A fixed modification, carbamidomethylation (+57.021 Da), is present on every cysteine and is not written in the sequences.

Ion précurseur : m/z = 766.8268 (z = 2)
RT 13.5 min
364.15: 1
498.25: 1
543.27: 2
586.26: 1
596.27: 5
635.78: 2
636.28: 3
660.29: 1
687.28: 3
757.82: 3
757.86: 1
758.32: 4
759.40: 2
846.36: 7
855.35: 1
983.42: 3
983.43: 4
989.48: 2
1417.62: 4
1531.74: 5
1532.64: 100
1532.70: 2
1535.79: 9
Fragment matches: 596.27 y5; 846.36 y7 +SY; 983.43 y8 +H; 635.78 y10 2+ +TW; 1417.62 y11 +F; 364.15 b3 +DFT; 687.28 b5 +WH; 757.82 prec-H2O 2+; 758.32 prec-NH3 2+; 1532.64 prec; 636.28 y10 2+ 13C
Interpretation: DFTWHSYSCTTK [0.99]
Intensity explained: 82%; Cleavages seen: 6 of 11; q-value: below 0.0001; Observed mass: 1531.639 Da; Order not fixed by the main ion series: S6-Y7, S8-K12

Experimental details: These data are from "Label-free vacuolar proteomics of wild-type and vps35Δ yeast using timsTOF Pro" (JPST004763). The sample comes from Saccharomyces cerevisiae. Conditions of this sample: strain: BY4741; material: isolated vacuoles; genotype: vps35 deletion; time: stationary phase. The protease used was trypsin. Instrument | timsTOF Pro.